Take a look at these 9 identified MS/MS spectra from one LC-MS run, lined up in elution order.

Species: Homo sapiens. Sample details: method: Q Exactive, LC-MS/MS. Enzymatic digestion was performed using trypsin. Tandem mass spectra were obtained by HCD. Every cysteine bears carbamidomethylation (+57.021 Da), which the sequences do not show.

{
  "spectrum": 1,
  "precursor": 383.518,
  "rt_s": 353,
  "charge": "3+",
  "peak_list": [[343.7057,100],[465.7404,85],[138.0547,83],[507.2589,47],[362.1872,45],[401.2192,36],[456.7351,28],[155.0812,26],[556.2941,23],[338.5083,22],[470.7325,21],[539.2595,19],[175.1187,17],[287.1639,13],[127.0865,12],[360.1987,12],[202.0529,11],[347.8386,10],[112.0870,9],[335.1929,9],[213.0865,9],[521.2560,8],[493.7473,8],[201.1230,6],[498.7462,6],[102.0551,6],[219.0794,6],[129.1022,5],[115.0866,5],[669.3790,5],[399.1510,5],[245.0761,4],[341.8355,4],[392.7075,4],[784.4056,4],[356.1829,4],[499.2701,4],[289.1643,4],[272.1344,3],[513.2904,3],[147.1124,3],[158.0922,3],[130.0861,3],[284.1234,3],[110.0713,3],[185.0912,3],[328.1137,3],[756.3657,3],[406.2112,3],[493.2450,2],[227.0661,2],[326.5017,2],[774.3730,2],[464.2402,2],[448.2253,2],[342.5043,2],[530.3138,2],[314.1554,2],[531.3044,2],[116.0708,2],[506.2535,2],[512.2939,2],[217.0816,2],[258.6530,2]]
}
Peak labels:
175.1187 y1
289.1643 y2
360.1987 y3
258.6530 y4++
287.1639 y5++
343.7057 y6++
401.2192 y7++
465.7404 y8++
539.2595 y9++
219.0794 b2
158.0922 y1-NH3
272.1344 y2-NH3
499.2701 y4-NH3
556.2941 y5-NH3
669.3790 y6-NH3
335.1929 y6-NH3++
784.4056 y7-NH3
392.7075 y7-NH3++
456.7351 y8-H2O++
507.2589 y9-CH4SO++
155.0812 b2-CH4SO
284.1234 b3-CH4SO
399.1510 b4-CH4SO
362.1872 parent-CH4SO+++
217.0816 internal ED-CO
227.0661 internal ED-H2O
245.0761 internal ED
102.0551 E immonium
112.0870 R-NH3 immonium
Proposed sequence: AM[Oxidation]EDLGRANR [0.90]
Theoretical neutral mass: 1147.5404 Da

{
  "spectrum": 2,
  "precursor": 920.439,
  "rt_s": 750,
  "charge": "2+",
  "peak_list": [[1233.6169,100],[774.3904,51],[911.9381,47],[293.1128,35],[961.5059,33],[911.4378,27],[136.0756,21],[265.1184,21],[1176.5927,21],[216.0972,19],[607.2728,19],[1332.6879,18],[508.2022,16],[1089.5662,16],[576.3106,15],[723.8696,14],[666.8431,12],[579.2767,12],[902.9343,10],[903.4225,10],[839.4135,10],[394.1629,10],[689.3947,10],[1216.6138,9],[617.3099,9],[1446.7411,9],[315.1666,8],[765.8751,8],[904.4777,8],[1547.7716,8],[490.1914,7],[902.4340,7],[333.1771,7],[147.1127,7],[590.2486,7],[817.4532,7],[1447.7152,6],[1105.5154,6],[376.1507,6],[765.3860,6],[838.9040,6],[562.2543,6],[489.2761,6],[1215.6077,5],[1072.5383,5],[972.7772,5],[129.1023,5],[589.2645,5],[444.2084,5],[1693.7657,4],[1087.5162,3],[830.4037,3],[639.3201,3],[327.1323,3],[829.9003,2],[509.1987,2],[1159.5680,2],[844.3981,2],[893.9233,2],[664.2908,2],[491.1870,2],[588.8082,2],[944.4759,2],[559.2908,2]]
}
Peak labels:
147.1127 y1
333.1771 y3
489.2761 y4
576.3106 y5
689.3947 y6
817.4532 y7
904.4777 y8
961.5059 y9
1089.5662 y10
1176.5927 y11
588.8082 y11++
1233.6169 y12
617.3099 y12++
1332.6879 y13
666.8431 y13++
1446.7411 y14
723.8696 y14++
1547.7716 y15
774.3904 y15++
838.9040 y16++
293.1128 b2
394.1629 b3
508.2022 b4
607.2728 b5
664.2908 b6
1693.7657 b16
129.1023 y1-H2O
315.1666 y3-H2O
559.2908 y5-NH3
944.4759 y9-NH3
1072.5383 y10-NH3
1159.5680 y11-NH3
1215.6077 y12-H2O
765.3860 y15-H2O++
765.8751 y15-NH3++
829.9003 y16-H2O++
830.4037 y16-NH3++
376.1507 b3-H2O
490.1914 b4-H2O
589.2645 b5-H2O
590.2486 b5-NH3
265.1184 a2
579.2767 a5
911.4378 parent-H2O++
911.9381 parent-NH3++
216.0972 internal TN
444.2084 internal ETNV
136.0756 Y immonium
Proposed sequence: YETNVGSQGSQLSRGEK [0.90]
Theoretical neutral mass: 1838.8759 Da

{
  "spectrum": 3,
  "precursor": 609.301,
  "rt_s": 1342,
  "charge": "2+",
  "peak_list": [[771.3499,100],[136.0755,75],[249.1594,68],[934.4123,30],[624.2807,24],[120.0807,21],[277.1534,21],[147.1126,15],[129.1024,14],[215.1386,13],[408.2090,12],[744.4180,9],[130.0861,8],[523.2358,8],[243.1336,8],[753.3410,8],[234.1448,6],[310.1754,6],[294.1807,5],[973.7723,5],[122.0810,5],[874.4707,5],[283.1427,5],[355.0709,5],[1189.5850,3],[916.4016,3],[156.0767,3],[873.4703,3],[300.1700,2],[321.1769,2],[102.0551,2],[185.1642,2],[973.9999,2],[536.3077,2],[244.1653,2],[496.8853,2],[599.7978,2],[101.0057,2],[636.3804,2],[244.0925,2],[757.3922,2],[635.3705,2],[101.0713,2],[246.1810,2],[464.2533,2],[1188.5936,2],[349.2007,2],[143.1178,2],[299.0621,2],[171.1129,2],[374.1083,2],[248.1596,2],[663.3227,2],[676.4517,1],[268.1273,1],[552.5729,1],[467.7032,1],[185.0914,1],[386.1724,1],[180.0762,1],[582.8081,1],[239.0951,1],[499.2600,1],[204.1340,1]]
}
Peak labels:
147.1126 y1
234.1448 y2
321.1769 y3
408.2090 y4
523.2358 y5
624.2807 y6
771.3499 y7
934.4123 y8
171.1129 b1
129.1024 y1-H2O
130.0861 y1-NH3
753.3410 y7-H2O
916.4016 y8-H2O
143.1178 a1
249.1594 internal IY-CO
277.1534 internal IY
120.0807 F immonium
136.0755 Y immonium
Proposed sequence: [Acetyl]-KIYFTDSSSK [0.85]
Theoretical neutral mass: 1216.5976 Da

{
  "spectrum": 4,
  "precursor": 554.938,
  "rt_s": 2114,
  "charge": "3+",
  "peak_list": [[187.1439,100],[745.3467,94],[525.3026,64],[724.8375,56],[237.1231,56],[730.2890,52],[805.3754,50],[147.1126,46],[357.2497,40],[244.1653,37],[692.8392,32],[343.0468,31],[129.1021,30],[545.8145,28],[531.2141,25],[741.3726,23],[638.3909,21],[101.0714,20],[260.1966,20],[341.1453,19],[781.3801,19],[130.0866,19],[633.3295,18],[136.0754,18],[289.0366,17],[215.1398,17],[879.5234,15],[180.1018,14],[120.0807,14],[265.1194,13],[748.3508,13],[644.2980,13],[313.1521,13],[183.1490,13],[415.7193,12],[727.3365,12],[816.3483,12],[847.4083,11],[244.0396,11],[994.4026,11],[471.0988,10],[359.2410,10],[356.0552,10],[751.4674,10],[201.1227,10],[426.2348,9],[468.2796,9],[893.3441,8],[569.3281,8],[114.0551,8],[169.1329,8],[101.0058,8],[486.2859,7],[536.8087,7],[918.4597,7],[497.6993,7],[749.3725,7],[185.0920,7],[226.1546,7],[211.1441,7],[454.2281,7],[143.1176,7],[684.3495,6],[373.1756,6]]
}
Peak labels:
147.1126 y1
260.1966 y2
357.2497 y3
633.3295 y5
748.3508 y6
805.3754 y7
918.4597 y8
724.8375 y13++
781.3801 y14++
215.1398 b2
745.3467 b7
373.1756 b7++
129.1021 y1-H2O
130.0866 y1-NH3
468.2796 y4-H2O
569.3281 y5-CH4SO
741.3726 y7-CH4SO
692.8392 y13-CH4SO++
727.3365 b7-H2O
187.1439 a2
183.1490 internal PL-CO
211.1441 internal PL
Proposed sequence: TLDRSGDLGDM[Oxidation]EPLK [0.99]
Theoretical neutral mass: 1661.7931 Da

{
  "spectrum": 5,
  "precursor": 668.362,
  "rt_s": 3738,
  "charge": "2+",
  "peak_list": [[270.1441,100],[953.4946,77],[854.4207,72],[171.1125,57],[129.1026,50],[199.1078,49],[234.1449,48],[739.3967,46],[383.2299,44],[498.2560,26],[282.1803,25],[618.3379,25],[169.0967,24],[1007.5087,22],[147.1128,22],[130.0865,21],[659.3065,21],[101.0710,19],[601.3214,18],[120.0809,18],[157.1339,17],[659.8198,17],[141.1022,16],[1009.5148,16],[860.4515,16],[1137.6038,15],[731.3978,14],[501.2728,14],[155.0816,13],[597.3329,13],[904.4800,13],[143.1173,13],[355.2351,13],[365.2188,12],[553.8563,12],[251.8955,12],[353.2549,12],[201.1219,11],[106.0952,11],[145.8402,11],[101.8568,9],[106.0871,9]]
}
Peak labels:
147.1128 y1
234.1449 y2
498.2560 y4
854.4207 y8
953.4946 y9
1137.6038 y11
199.1078 b2
270.1441 b3
383.2299 b4
597.3329 b6
739.3967 b8
129.1026 y1-H2O
130.0865 y1-NH3
365.2188 b4-H2O
171.1125 a2
355.2351 a4
141.1022 internal PA-CO
169.0967 internal PA
201.1219 internal VT
282.1803 internal PAL
Proposed sequence: TPALVN[Deamidated]AAVTYSK [0.99]
Theoretical neutral mass: 1334.7082 Da

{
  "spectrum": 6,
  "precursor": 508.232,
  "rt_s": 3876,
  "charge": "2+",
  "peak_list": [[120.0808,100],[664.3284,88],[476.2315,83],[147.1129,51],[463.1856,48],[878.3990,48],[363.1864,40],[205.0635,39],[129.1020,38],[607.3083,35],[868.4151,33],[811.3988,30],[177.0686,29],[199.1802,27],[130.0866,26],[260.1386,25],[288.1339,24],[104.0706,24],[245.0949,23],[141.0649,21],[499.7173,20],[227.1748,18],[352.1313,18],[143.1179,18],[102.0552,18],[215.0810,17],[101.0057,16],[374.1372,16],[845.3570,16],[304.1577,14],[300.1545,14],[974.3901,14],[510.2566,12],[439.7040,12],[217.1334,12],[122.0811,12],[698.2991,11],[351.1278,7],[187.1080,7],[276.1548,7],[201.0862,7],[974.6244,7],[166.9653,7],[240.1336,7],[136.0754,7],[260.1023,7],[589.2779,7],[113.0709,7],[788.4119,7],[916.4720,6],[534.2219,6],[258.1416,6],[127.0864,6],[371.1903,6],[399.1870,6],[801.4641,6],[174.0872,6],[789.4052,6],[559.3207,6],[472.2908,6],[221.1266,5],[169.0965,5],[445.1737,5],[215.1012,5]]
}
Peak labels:
147.1129 y1
276.1548 y2
363.1864 y3
510.2566 y4
607.3083 y5
304.1577 y5++
664.3284 y6
811.3988 y7
868.4151 y8
205.0635 b2
352.1313 b3
129.1020 y1-H2O
130.0866 y1-NH3
258.1416 y2-H2O
141.0649 b2-CH4SO
288.1339 b3-CH4SO
589.2779 b6-CH4SO
177.0686 a2
476.2315 parent-CH4SO++
499.7173 parent-NH3++
102.0552 E immonium
120.0808 F immonium
Proposed sequence: M[Oxidation]GFGPFSEK [0.99]
Theoretical neutral mass: 1014.4481 Da

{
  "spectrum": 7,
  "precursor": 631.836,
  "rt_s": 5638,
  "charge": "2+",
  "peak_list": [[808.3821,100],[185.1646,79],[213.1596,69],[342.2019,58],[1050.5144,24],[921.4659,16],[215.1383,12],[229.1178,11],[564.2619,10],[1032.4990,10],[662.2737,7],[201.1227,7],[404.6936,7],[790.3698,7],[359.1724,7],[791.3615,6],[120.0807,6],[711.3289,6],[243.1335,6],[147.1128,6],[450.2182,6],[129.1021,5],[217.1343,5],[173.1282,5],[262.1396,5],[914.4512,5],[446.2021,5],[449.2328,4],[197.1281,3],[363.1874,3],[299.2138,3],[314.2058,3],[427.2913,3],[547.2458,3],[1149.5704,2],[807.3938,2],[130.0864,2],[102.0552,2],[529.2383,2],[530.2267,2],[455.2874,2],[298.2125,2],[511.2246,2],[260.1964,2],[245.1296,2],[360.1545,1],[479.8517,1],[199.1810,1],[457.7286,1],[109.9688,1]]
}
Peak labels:
147.1128 y1
262.1396 y2
363.1874 y3
450.2182 y4
564.2619 y5
711.3289 y6
808.3821 y7
404.6936 y7++
921.4659 y8
1050.5144 y9
1149.5704 y10
213.1596 b2
342.2019 b3
455.2874 b4
129.1021 y1-H2O
130.0864 y1-NH3
790.3698 y7-H2O
791.3615 y7-NH3
1032.4990 y9-H2O
185.1646 a2
314.2058 a3
427.2913 a4
201.1227 internal VE-CO
215.1383 internal EI-CO
217.1343 internal PF-CO
229.1178 internal VE
243.1335 internal EI
245.1296 internal PF
359.1724 internal PFN
446.2021 internal PFNS
662.2737 internal PFNSTN[Deamidated]
102.0552 E immonium
120.0807 F immonium
Proposed sequence: IVEIPFNSTN[Deamidated]K [0.99]
Theoretical neutral mass: 1261.6554 Da

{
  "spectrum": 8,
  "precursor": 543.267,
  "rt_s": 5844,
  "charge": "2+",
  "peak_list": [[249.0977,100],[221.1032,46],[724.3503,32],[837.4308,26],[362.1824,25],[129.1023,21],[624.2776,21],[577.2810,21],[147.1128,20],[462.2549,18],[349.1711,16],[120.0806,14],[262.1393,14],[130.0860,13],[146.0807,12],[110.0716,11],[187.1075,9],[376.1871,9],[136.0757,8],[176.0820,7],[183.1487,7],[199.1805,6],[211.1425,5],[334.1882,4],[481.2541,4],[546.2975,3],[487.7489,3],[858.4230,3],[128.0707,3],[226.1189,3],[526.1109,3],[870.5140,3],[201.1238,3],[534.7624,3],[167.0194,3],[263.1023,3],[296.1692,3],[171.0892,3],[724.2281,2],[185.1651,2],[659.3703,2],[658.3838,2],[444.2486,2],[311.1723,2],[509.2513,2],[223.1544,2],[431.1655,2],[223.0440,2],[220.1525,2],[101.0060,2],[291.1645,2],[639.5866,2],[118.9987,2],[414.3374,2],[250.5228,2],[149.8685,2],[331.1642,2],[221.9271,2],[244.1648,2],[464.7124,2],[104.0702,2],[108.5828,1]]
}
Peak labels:
147.1128 y1
262.1393 y2
349.1711 y3
462.2549 y4
577.2810 y5
724.3503 y6
837.4308 y7
487.7489 y8++
249.0977 b2
362.1824 b3
509.2513 b4
624.2776 b5
129.1023 y1-H2O
130.0860 y1-NH3
331.1642 y3-H2O
444.2486 y4-H2O
221.1032 a2
334.1882 a3
481.2541 a4
201.1238 internal LS
263.1023 internal FD
376.1871 internal LFD
110.0716 H immonium
120.0806 F immonium
Proposed sequence: [Gln->pyro-Glu]-QHLFDLSDK [0.99]
Theoretical neutral mass: 1084.5189 Da

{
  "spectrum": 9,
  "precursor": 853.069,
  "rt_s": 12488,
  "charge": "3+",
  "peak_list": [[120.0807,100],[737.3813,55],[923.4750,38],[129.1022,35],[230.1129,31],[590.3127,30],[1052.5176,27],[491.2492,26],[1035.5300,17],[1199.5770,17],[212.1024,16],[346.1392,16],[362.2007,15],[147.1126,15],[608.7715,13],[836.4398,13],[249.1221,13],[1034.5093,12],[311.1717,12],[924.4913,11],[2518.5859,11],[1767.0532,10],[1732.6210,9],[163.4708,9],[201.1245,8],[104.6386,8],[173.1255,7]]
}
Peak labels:
147.1126 y1
362.2007 y3
491.2492 y4
590.3127 y5
737.3813 y6
836.4398 y7
923.4750 y8
1052.5176 y9
1199.5770 y10
230.1129 b3
129.1022 y1-H2O
1034.5093 y9-H2O
212.1024 b3-H2O
311.1717 b4-H2O
173.1255 internal TV-CO
201.1245 internal TV
120.0807 F immonium
Proposed sequence: GATVADSLDEQEAAFESVFVETNK [0.90]
Theoretical neutral mass: 2556.1868 Da